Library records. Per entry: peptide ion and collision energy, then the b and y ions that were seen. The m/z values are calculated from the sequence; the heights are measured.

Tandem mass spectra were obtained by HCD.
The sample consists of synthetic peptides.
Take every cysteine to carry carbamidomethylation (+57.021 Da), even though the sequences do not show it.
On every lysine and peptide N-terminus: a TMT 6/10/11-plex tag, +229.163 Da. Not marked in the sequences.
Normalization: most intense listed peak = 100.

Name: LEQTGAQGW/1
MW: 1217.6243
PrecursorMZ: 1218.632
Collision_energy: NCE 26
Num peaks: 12
343.25 10 b1
390.18 2 y3
472.30 27 b2
600.36 35 b3
619.28 4 y6
701.40 37 b4
747.34 4 y7
758.42 28 b5
829.46 63 b6
876.38 5 y8
957.52 100 b7
1014.54 47 b8

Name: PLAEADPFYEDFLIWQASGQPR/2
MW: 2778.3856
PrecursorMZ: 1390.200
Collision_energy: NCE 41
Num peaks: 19
175.12 10 y1
272.17 21 y2
327.22 10 b1
440.31 74 b2
457.25 8 y4
511.34 57 b3
544.28 12 y5
615.32 9 y6
640.39 58 b4
711.42 25 b5
743.38 10 y7
826.45 100 b6
923.50 5 b7
929.46 17 y8
1042.54 12 y9
1070.57 15 b8
1155.63 8 y10
1302.70 27 y11
1477.70 5 b11

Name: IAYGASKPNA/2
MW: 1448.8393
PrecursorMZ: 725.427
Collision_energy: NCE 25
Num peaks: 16
301.15 19 y3
343.25 44 b1
414.29 36 b2
575.36 100 b7 2+
577.35 27 b3
634.38 7 b4
658.41 6 y4
680.90 32 b9 2+
705.41 10 b5
745.44 11 y5
792.45 5 b6
816.48 6 y6
873.50 28 y7
1036.56 23 y8
1107.60 22 y9
1149.70 6 b7

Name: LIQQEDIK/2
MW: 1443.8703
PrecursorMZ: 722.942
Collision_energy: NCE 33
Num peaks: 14
343.25 70 b1
376.28 38 y1
456.34 59 b2
489.36 100 y2
584.40 31 b3
604.39 22 y3
712.46 18 b4
733.43 21 y4
841.50 17 b5
861.49 27 y5
956.53 85 b6
989.55 34 y6
1069.61 16 b7
1102.63 46 y7

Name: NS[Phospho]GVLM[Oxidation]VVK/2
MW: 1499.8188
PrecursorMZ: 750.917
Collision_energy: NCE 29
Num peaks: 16
344.21 42 b1
376.28 100 y1
475.34 38 y2
511.21 37 b2
568.23 2 b3
574.41 28 y3
667.30 47 b4
721.45 16 y4
780.39 23 b5
834.53 22 y5
927.42 7 b6
933.60 3 y6
990.62 28 y7
1026.49 6 b7
1125.56 8 b8
1157.62 3 y8

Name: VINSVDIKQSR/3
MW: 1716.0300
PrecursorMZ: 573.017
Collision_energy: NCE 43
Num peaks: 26
175.12 61 y1
262.15 14 y2
329.24 88 b1
374.24 7 y4 2+
390.21 12 y3
430.78 100 y5 2+
442.32 49 b2
488.29 8 y6 2+
537.83 3 y7 2+
556.37 53 b3
581.34 6 y8 2+
638.36 17 y9 2+
643.40 48 b4
664.42 10 b8 2+
694.91 35 y10 2+
728.45 7 b9 2+
742.47 8 b5
747.47 6 y4
771.97 14 b10 2+
857.49 53 b6
860.55 11 y5
975.58 12 y6
1074.65 4 y7
1161.68 7 y8
1275.72 11 y9
1388.81 5 y10